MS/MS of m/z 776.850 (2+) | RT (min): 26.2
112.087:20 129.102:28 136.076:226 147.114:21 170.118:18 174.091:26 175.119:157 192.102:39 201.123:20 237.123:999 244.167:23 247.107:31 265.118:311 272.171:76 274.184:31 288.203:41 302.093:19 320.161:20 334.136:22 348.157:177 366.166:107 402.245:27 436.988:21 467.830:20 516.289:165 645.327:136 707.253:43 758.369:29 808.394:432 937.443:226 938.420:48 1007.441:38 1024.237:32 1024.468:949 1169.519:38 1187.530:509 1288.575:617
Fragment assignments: 175.12 is y1; 274.18 is y2; 402.25 is y3; 516.29 is y4; 645.33 is y5; 808.39 is y6; 937.44 is y7; 1024.47 is y8; 1187.53 is y9; 1288.58 is y10; 265.12 is b2; 366.17 is b3; 1007.44 is y8-NH3; 1169.52 is y9-H2O; 247.11 is b2-H2O; 348.16 is b3-H2O; 237.12 is a2; 112.09 is immonium R-NH3; 136.08 is immonium Y
Best match: TYTYSEYENQVR (99%)
Calculated mass: 1551.6842 Da
Explained intensity: 90%
Cleavages seen: 10 of 11
Protein: long-chain-fatty-acid--CoA ligase (551837, A0A7M7H593)
Species: Apis mellifera
Neutral mass: 1551.685 Da
Residues the ladder does not order: T1-Y2

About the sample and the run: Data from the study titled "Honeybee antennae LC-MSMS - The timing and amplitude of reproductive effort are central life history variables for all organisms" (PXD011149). Sample species: Apis mellifera. The proteins had been digested by trypsin. Spectrometer: Q Exactive.